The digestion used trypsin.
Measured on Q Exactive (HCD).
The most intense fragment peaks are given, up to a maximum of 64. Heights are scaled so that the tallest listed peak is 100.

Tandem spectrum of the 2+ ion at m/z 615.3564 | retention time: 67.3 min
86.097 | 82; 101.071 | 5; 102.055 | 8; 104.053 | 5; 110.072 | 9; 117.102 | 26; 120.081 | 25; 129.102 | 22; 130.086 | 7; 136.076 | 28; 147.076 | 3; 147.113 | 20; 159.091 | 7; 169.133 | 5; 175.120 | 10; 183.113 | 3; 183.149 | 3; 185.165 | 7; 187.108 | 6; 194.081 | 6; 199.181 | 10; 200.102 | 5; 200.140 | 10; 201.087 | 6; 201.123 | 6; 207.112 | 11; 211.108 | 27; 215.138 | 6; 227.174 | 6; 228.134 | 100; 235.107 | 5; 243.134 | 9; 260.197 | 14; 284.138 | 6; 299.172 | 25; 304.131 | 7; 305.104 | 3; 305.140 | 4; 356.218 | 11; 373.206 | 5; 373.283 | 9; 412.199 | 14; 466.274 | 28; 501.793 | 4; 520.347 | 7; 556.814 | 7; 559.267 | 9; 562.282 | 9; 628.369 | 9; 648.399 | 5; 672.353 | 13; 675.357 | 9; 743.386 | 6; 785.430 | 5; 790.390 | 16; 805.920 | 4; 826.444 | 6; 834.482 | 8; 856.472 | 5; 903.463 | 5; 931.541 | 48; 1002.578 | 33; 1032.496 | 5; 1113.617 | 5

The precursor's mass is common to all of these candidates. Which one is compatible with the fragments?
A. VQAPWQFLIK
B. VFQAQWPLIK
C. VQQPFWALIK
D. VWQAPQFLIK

Final answer: A, VQAPWQFLIK.

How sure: firm
Explained peaks:
86.097	imm L/I
101.071	imm Q
120.081	imm F
129.102	y1-H2O+
130.086	y1-NH3+
147.113	y1+
159.091	imm W
199.181	internal LI-CO
200.102	internal QA
200.140	a2+
211.108	b2-NH3+
227.174	internal LI
228.134	b2+
260.197	y2+
284.138	internal PW
299.172	b3+
373.283	y3+
412.199	internal PWQ
466.274	y7++
501.793	y8++
520.347	y4+
559.267	internal PWQF
672.353	internal PWQFL
785.430	internal PWQFLI
834.482	y6+
931.541	y7+
1002.578	y8+
1113.617	y9-NH3+